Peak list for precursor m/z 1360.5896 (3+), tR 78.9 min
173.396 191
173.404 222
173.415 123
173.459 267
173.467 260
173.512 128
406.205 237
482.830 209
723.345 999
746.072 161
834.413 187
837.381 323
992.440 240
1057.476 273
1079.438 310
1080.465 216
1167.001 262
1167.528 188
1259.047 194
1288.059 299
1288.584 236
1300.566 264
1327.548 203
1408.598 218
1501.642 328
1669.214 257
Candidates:
1) [Gln->pyro-Glu]-QAPSYNTGNYGQGNAGGQGYQRPSGESQGQGYNPGYGSSR 0.60
Ions assigned: 406.205 is y4, 723.345 is y7, 837.381 is y8, 992.440 is y19^2, 1057.476 is y10, 1079.438 is b10, 1167.001 is b23-NH3^2, 1167.528 is y11-H2O, 1259.047 is y24^2, 1408.598 is y28^2

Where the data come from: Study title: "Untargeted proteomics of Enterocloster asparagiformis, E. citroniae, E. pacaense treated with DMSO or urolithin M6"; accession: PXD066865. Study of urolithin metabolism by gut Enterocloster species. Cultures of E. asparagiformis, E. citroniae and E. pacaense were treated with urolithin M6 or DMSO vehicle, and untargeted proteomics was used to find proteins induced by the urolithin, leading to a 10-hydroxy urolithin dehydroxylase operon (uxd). Digestion enzyme: trypsin. Analysis was carried out on Orbitrap Fusion.